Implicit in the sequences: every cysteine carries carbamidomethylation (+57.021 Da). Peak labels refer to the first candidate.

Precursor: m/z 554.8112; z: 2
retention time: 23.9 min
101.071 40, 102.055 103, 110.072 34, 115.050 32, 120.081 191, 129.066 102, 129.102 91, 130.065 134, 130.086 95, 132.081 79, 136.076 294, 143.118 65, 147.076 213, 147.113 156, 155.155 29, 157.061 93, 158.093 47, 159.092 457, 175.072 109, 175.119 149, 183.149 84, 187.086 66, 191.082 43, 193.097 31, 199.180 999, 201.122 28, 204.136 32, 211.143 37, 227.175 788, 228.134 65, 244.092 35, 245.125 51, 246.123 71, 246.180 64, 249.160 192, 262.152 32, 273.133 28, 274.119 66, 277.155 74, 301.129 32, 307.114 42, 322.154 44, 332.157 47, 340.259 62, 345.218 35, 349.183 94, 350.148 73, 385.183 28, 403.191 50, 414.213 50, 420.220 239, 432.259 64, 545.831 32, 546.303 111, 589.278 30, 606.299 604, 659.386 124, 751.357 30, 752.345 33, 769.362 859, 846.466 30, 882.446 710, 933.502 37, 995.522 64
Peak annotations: no ion series assigned
ID: no confident match
Measured neutral mass: 1107.608 Da

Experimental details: The protease here was trypsin. Mass spectrometer Q Exactive HF, fragmentation HCD.